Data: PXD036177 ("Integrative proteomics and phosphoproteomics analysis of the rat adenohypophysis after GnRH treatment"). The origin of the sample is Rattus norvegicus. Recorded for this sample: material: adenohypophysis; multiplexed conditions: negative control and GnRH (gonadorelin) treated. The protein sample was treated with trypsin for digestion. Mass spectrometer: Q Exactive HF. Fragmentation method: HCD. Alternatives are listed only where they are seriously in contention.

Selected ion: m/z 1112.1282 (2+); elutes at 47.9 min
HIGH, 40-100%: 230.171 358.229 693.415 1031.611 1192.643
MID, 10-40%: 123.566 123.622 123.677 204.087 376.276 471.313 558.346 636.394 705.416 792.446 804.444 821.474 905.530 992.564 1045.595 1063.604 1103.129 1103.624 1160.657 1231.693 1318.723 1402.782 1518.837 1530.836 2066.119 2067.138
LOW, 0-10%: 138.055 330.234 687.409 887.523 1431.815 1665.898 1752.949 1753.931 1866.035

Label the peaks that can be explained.
376.28,y1+ +K[TMT6plex]
636.39,y3+ +PY
693.42,y4+ +G
821.47,y5+ +Q
1031.61,y7+ +PI
1160.66,y8+ +E
1231.69,y9+ +A
1318.72,y10+ +S
1431.82,y11+ +L
1518.84,y12+ +S
1665.90,y13+ +F
1752.95,y14+ +S
1866.04,y15+ +L
358.23,b1+ +[TMT6plex]-Q
471.31,b2+ +L
558.35,b3+ +S
705.42,b4+ +F
792.45,b5+ +S
905.53,b6+ +L
992.56,b7+ +S
1063.60,b8+ +A
1192.64,b9+ +E
1402.78,b11+ +PI
1530.84,b12+ +Q
804.44,y5-NH3+
687.41,b4-H2O+
887.52,b6-H2O+
1045.60,b8-H2O+
330.23,a1+
1103.13,precursor-H2O++
1103.62,precursor-NH3++
230.17,intact tag

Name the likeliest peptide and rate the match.
* [TMT6plex]-QLSFSLSAEPIQGPYK[TMT6plex], secure, 99%

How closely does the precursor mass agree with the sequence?
Compared with the calculated m/z (1112.1249), the error amounts to +3.0 ppm.

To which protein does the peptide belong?
Alpha-1-inhibitor 3 (A1i3, P14046), residues 189 to 204 (shared; other genes: 4).